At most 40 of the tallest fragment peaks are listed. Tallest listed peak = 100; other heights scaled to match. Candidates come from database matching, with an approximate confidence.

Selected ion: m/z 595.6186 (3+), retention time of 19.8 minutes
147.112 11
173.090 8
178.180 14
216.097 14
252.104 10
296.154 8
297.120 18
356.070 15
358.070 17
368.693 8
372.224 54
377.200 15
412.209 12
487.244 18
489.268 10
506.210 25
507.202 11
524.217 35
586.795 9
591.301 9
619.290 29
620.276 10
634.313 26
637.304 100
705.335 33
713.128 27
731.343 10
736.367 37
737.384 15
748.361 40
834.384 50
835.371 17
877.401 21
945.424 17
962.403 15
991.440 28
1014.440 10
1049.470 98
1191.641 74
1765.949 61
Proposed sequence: HNQGSLVSQENDVTEK
Match probability: 0.99
Chemical formula: C72H117N23O30; Monoisotopic mass: 1783.8337 Da; Backbone bonds with an ion: 10 of 15; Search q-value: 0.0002; Protein match: IP18173p (Sec20, Q9VNI9); Location: 128-143; Taxon: Drosophila melanogaster; Order not fixed by the main ion series: H1-N2, Q3-S5, D12-V13, T14-E15
Annotated peaks:
  147.112 y1
  216.097 int. SQ
  252.104 b2
  296.154 y5(2+)
  368.693 b7(2+)
  377.200 y3
  412.209 b8(2+)
  506.210 b5-18
  507.202 b5-17
  524.217 b5
  591.301 y5
  619.290 b6-18
  620.276 b6-17
  637.304 b6
  705.335 y6
  736.367 b7
  834.384 y7
  945.424 y8-17
  1049.470 y9
Probably co-isolated: EANENFDPQK, 2+, precursor 596.27. Ions: y3 372.224, y5 634.313, y6 748.361, y7 877.401, y8 991.440

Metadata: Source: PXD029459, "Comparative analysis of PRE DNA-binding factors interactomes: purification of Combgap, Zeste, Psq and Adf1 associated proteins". Sample organism: Drosophila melanogaster. Experimental condition: strain: S2 cells; material: nuclear extract; extract: immunoprecipitation eluate. The digesting enzyme was trypsin. Note that the instrument was Orbitrap Fusion Lumos.